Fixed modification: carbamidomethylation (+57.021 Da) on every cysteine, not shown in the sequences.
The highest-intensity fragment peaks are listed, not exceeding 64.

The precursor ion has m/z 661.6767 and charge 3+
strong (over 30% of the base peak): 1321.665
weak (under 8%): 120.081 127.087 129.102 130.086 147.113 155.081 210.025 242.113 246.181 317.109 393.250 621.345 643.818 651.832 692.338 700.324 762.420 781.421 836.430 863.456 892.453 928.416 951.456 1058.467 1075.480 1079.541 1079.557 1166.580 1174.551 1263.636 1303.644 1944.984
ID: VSTNLIFKECRQSAAMK 0.60
What each peak is: 120.081 [F immonium], 129.102 [y1-H2O], 130.086 [y1-NH3], 147.113 [y1], 951.456 [y8]

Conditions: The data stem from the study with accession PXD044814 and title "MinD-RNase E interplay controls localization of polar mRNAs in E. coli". Sample organism: Escherichia coli. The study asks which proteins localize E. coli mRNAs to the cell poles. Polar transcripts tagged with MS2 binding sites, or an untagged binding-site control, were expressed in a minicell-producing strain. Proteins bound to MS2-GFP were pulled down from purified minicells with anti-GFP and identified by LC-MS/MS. Sample conditions: strain: chi1488 (minicell-producing); material: minicells (cell poles); extract: anti-GFP pull-down of MS2-GFP-bound RNA, on-bead tryptic digest. Digested with trypsin. The instrument in this experiment was Q Exactive Plus. Multiply charged fragments may be listed at their singly charged m/z, since the data were charge-deconvoluted.